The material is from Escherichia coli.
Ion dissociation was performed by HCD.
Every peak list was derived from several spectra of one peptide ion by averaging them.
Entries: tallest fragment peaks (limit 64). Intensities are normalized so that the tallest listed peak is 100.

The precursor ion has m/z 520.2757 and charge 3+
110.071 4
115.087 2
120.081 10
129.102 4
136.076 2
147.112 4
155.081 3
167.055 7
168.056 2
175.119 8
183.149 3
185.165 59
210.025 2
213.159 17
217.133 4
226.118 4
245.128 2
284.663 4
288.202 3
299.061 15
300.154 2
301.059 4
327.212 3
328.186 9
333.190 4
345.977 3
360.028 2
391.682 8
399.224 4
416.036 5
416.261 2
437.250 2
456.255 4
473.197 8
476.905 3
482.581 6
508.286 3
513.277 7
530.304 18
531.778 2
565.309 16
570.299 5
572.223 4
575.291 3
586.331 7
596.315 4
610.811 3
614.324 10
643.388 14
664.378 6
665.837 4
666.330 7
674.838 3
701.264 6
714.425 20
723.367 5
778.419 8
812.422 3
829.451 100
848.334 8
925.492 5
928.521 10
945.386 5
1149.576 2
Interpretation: LPQASHFNVGAVYR [99%]
Modified residues: none
Protein match: Uncharacterized lipoprotein GfcD (gfcD, P75882)
Location: 237-250
Stretches of unproven order: V12-Y13
Annotation: 175.12 = y1 | 437.25 = y3 | 508.29 = y4 | 565.31 = y5 | 664.38 = y6 | 778.42 = y7 | 925.49 = y8 | 531.78 = y9^2+ | 1149.58 = y10 | 575.29 = y10^2+ | 610.81 = y11^2+ | 674.84 = y12^2+ | 723.37 = y13^2+ | 482.58 = y13^3+ | 665.84 = y12-18^2+ | 666.33 = y12-17^2+ | 183.15 = a2 | 110.07 = Imm-H | 120.08 = Imm-F | 136.08 = Imm-Y